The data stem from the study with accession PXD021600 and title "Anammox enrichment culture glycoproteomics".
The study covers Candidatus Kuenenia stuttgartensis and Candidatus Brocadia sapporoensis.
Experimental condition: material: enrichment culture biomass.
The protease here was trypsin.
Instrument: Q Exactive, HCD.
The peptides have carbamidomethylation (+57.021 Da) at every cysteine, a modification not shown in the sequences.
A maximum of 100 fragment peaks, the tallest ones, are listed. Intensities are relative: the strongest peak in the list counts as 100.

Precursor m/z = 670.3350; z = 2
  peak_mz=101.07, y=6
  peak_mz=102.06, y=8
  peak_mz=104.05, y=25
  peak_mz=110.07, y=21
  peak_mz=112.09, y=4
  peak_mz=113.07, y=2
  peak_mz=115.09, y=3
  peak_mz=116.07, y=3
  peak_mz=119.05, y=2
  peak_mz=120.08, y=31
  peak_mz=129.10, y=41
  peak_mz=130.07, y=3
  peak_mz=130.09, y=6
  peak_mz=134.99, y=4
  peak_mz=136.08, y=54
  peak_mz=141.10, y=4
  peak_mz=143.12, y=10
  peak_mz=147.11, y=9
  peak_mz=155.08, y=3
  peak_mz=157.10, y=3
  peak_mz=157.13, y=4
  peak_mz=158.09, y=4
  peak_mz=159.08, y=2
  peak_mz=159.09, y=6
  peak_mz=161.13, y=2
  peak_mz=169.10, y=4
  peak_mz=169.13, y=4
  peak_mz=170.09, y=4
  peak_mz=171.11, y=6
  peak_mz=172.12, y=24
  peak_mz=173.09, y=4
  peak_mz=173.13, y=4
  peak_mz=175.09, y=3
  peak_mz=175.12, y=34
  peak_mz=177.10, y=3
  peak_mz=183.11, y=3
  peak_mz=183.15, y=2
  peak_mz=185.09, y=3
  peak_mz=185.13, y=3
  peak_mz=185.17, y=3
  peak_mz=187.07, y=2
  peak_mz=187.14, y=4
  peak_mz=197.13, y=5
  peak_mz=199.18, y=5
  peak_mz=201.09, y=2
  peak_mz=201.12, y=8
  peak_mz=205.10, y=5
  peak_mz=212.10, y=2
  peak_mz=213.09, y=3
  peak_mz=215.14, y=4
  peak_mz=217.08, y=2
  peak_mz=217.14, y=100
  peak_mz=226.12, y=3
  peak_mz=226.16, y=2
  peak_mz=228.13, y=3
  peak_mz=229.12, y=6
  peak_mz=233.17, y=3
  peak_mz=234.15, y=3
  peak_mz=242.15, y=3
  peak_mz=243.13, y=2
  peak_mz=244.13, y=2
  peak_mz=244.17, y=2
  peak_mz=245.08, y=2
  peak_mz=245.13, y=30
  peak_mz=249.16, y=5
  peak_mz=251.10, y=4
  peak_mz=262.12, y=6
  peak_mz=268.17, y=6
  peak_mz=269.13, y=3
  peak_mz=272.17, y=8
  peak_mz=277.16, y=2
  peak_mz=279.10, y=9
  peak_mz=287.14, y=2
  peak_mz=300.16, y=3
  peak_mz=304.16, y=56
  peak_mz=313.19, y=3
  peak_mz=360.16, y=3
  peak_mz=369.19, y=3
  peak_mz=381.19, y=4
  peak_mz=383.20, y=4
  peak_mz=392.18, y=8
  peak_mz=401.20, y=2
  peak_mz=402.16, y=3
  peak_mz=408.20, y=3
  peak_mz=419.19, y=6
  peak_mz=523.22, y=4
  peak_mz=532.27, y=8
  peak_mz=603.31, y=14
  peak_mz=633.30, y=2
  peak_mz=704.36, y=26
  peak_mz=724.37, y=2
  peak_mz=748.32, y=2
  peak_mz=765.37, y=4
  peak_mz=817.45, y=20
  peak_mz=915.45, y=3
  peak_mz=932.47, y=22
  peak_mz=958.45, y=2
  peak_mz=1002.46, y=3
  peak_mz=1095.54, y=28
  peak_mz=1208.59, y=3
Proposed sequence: MLYDLTAIDER
Confidence: high, 99%
Modified residues: none
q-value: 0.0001
Order taken from the database: M1-L2
Peak labels: [(175.12, "y1"), (304.16, "y2"), (419.19, "y3"), (532.27, "y4"), (603.31, "y5"), (704.36, "y6"), (817.45, "y7"), (932.47, "y8"), (1095.54, "y9"), (245.13, "b2"), (408.20, "b3"), (523.22, "b4"), (158.09, "y1-NH3"), (287.14, "y2-NH3"), (402.16, "y3-NH3"), (915.45, "y8-NH3"), (217.14, "a2"), (155.08, "internal-TA-H2O"), (157.13, "internal-AI-CO"), (173.09, "internal-TA"), (185.13, "internal-AI"), (187.14, "internal-LT-CO"), (197.13, "internal-LT-H2O"), (201.12, "internal-DL-CO"), (215.14, "internal-LT"), (217.08, "internal-DE-CO"), (229.12, "internal-DL"), (245.08, "internal-DE"), (249.16, "internal-LY-CO"), (251.10, "internal-YD-CO"), (277.16, "internal-LY"), (279.10, "internal-YD"), (300.16, "internal-AID"), (392.18, "internal-LYD"), (401.20, "internal-DLTA"), (102.06, "immonium E"), (104.05, "immonium M"), (112.09, "immonium R-NH3"), (136.08, "immonium Y")]